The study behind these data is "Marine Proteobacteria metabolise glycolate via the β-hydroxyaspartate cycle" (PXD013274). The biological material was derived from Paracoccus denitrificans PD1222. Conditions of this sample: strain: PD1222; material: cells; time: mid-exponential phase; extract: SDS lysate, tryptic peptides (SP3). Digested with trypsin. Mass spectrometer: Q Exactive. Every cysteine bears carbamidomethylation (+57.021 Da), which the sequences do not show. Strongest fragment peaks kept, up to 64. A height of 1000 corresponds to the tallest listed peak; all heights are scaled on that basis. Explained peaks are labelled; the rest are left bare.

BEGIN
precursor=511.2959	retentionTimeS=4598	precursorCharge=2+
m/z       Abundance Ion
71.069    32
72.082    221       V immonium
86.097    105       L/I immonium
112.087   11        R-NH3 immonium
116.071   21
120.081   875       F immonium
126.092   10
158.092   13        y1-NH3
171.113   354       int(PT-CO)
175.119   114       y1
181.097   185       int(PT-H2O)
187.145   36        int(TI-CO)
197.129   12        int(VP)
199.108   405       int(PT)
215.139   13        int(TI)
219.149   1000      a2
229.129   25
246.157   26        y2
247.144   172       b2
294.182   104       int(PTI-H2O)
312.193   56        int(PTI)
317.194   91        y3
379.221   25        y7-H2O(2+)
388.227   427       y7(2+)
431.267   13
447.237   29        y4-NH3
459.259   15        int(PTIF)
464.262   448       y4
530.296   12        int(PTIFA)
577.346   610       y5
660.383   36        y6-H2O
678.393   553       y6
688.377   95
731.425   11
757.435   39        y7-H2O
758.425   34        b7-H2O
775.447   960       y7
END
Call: FVPTIFAAR
Reliability: firm
Formula: C50H76N12O11
Calculated mass: 1020.5757 Da
Precursor mass error: +1.6 ppm
Explained intensity: 97%
Backbone bonds with an ion: 7 of 8
Protein match: Small ribosomal subunit protein uS4 (rpsD, A1BA23)
Position in protein: 105-113
Taxon: Paracoccus denitrificans
Residues whose order the peaks leave open: F1-V2